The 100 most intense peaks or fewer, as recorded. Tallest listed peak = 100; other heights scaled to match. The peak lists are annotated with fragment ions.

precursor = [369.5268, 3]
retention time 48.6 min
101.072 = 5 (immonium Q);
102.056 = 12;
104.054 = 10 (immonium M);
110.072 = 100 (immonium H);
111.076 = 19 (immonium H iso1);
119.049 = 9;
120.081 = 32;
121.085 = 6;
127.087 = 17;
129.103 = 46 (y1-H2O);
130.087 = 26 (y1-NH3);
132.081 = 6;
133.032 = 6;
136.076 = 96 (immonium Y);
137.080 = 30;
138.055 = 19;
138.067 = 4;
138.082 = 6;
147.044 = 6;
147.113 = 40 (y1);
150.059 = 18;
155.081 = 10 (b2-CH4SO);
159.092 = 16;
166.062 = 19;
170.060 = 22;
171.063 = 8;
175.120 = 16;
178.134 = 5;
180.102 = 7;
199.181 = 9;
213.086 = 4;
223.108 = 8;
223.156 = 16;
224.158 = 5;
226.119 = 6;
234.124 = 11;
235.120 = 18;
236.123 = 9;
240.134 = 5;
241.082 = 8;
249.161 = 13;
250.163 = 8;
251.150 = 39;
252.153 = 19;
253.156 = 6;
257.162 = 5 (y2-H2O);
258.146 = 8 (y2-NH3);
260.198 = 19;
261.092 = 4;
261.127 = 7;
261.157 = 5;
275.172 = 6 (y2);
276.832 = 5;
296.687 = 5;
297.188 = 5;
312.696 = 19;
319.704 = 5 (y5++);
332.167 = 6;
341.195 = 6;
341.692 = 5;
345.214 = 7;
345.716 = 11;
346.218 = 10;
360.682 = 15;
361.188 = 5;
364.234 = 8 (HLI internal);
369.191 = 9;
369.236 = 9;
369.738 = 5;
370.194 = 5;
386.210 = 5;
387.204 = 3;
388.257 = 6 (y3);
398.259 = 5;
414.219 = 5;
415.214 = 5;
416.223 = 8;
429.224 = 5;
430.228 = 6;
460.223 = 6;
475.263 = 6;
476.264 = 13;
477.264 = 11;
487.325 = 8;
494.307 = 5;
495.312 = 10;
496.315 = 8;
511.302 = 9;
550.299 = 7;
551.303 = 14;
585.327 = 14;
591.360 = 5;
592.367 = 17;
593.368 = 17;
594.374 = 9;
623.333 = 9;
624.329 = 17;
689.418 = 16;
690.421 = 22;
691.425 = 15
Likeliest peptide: AM(ox)SYHLIQK
Estimated confidence: 0.99
Modified residues: oxidation on M2; Molecular formula: C49H79N13O14S; Share of listed intensity explained: 30%; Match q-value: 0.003; Source protein: FAST kinase domain-containing protein 4 (TBRG4, A0A8V1AC66); Protein's organism: Gallus gallus; Residues the ladder does not order: A1-Y4, H5-L6

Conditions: Sample conditions: organism: Gallus gallus; fraction: high-pH fraction 7. The protein sample was treated with trypsin for digestion. Run on Q Exactive, fragmented with HCD.